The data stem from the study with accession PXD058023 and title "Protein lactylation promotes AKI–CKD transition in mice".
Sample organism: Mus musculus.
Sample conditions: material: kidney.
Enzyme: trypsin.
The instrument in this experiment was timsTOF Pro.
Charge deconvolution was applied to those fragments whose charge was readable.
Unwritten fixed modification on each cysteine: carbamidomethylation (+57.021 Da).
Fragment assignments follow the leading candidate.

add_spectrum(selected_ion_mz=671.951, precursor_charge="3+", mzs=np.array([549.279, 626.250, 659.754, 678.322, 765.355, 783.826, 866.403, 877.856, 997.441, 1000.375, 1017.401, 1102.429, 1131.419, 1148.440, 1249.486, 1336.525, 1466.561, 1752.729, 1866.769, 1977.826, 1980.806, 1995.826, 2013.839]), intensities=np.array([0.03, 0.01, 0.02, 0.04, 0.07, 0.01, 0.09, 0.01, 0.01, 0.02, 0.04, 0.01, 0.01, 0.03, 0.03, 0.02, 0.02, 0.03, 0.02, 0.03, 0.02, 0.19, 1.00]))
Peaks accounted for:
549.279	y3 +CK(+86.04)R
678.322	y4 +E
765.355	y5 +S
866.403	y6 +T
997.441	y7 +M
783.826	y12^2
1752.729	y13 +W
1866.769	y14 +N
1017.401	b8
1148.440	b9 +M
1249.486	b10 +T
1336.525	b11 +S
1000.375	b8-17
1131.419	b9-17
659.754	b11-18^2
2013.839	p
Candidate peptides:
1. FNWNHCGTMTSECK(+86.04)R	very likely, 90%
PTMs: hydroxyisobutyrylation on K14; Explained intensity: 83%; Measured neutral mass: 2012.831 Da; Order not shown by the fragments: N4-T8, C13-R15